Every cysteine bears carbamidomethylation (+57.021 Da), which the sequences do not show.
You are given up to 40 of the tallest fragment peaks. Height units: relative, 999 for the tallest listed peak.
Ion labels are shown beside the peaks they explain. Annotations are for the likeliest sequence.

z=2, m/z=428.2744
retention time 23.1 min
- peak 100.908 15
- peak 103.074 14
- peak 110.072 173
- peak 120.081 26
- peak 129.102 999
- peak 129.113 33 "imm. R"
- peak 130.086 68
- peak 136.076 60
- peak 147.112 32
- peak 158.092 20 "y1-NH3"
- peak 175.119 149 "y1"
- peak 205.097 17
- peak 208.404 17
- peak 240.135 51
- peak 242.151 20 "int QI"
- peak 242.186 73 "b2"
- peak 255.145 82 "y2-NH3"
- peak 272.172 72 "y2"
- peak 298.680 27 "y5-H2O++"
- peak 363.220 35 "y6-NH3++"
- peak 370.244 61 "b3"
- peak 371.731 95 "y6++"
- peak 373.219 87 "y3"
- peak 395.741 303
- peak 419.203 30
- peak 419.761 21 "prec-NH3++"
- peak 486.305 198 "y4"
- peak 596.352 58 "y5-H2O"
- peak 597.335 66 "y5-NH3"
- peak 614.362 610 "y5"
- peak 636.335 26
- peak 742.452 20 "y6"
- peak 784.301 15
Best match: LKQITPR
Probability: 0.99
Molecular formula: C38H70N12O10; Theoretical neutral mass: 854.5338 Da; Precursor error: +0.5 ppm; Intensity explained: 48%; Bonds covered: 6 of 6; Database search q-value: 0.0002; Protein match: Acyl-coenzyme A thioesterase 11 (ACOT11, Q8WXI4); Protein positions: 160-166; Organism: Homo sapiens; Precursor neutral mass: 854.534 Da; Order not fixed by the main ion series: none

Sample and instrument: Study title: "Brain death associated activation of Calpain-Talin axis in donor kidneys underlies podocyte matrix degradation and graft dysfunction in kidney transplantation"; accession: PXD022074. The analysed material came from Homo sapiens. The sample: run type: fraction series; material: kidney cortex biopsy, pooled; fraction: gel slice 16. The digestion used trypsin. Instrument | Q Exactive HF.